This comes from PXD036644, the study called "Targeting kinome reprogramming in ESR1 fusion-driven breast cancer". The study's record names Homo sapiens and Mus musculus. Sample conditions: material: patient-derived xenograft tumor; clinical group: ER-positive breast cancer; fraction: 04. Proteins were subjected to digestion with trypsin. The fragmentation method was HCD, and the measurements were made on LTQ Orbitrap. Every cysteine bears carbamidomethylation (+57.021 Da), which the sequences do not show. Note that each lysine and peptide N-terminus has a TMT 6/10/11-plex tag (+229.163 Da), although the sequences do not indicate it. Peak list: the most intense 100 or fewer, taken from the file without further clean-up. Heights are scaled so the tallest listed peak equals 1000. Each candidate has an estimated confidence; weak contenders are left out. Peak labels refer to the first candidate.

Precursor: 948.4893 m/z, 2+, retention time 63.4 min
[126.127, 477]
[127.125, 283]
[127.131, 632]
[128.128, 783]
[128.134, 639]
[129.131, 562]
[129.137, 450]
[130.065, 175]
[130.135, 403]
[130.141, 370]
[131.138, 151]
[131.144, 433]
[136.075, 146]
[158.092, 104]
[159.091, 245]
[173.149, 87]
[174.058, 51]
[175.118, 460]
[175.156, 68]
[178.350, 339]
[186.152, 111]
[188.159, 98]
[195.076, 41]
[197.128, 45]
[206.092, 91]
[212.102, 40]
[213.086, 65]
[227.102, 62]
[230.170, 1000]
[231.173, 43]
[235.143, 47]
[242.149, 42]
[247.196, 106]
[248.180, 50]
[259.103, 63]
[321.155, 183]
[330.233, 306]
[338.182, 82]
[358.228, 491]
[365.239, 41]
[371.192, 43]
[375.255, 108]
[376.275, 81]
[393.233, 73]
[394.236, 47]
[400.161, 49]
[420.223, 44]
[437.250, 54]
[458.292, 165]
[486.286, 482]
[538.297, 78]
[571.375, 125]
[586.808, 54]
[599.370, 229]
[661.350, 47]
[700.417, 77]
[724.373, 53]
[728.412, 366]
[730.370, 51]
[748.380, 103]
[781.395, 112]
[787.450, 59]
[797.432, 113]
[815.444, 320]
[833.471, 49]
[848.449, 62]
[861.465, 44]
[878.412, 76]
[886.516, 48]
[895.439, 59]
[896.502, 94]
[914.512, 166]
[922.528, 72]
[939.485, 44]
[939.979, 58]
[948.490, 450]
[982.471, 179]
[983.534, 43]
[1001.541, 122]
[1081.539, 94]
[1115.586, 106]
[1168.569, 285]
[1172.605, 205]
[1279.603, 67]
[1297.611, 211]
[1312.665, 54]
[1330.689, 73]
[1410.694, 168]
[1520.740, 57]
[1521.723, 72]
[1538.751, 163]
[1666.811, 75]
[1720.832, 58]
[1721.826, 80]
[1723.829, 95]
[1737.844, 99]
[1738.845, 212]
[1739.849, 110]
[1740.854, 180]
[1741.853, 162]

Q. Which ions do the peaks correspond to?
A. 175.118 -> y1, 338.182 -> y2, 437.250 -> y3, 538.297 -> y4, 724.373 -> y5, 781.395 -> y6, 895.439 -> y7, 982.471 -> y8, 1081.539 -> y9, 1168.569 -> y10, 1297.611 -> y11, 1410.694 -> y12, 1538.751 -> y13, 358.228 -> b1, 486.286 -> b2, 599.370 -> b3, 728.412 -> b4, 815.444 -> b5, 914.512 -> b6, 1001.541 -> b7, 1115.586 -> b8, 1172.605 -> b9, 158.092 -> y1-NH3, 321.155 -> y2-NH3, 420.223 -> y3-NH3, 878.412 -> y7-NH3, 1279.603 -> y11-H2O, 1520.740 -> y13-H2O, 1521.723 -> y13-NH3, 797.432 -> b5-H2O, 896.502 -> b6-H2O, 983.534 -> b7-H2O, 330.233 -> a1, 458.292 -> a2, 571.375 -> a3, 700.417 -> a4, 787.450 -> a5, 886.516 -> a6, 939.485 -> precursor-H2O²⁺, 939.979 -> precursor-NH3²⁺, 948.490 -> precursor²⁺, 242.149 -> internal QL, 259.103 -> internal SNG, 371.192 -> internal QLE, 136.075 -> Y immonium, 159.091 -> W immonium, 230.170 -> intact tag, 126.127 -> tag reporter, 127.125 -> tag reporter, 127.131 -> tag reporter, 128.128 -> tag reporter, 128.134 -> tag reporter, 129.131 -> tag reporter, 129.137 -> tag reporter, 130.135 -> tag reporter, 130.141 -> tag reporter, 131.138 -> tag reporter, 131.144 -> tag reporter, 231.173 -> intact tag+i

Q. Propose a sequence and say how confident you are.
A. QQLESVSNGWTVYR
Estimated probability: 0.99

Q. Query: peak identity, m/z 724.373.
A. m/z 724.373 is y5: the last 5 residues (WTVYR), charge 1+.

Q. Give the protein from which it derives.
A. Integrator complex subunit 7 (INTS7, Q9NVH2, Homo sapiens), residues 515 to 528.

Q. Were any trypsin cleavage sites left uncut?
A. No missed sites.